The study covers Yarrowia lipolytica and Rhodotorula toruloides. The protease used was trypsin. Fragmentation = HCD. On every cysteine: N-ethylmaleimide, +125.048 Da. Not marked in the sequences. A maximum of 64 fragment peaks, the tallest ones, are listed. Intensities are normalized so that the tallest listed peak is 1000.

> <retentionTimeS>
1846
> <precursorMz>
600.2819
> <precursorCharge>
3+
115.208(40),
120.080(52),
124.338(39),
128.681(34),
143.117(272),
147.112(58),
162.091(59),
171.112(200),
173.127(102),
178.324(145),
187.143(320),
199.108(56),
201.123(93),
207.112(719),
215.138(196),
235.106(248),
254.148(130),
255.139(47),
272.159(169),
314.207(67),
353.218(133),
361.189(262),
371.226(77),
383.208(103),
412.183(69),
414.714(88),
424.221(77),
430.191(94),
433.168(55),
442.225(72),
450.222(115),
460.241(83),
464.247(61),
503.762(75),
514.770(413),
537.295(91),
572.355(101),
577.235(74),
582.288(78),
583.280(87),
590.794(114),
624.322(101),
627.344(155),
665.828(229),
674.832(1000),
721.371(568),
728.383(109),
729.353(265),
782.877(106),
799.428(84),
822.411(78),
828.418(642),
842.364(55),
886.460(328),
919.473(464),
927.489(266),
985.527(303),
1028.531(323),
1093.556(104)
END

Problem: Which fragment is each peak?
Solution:
y3 +HAR	383.21
y5 +GP	537.30
y6 +S	624.32
y7 +P	721.37
y7++	361.19
y8 +T	822.41
y9 +P	919.47
y9++	460.24
y10++ +S	503.76
y11 +S	1093.56
y14++ +PGT	674.83
y16++ +TD	782.88
b2 +SF	235.11
y14-H2O++	665.83
b4-H2O	433.17
a2	207.11
internal PT-CO	171.11
internal PT	199.11
internal PGTSS	430.19
immonium F	120.08

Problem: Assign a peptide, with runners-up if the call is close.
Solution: SFTDPGTSSPTPSGPHAR
Chance of being right: 0.99

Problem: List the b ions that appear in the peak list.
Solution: b2.

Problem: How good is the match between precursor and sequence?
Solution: The calculated m/z is 600.2833, so the error is -2.4 ppm.

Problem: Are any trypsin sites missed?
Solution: Missed sites: 0.

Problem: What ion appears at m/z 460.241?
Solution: The peak at m/z 460.241 comes from y9++, that is, the last 9 residues (PTPSGPHAR), charge 2+.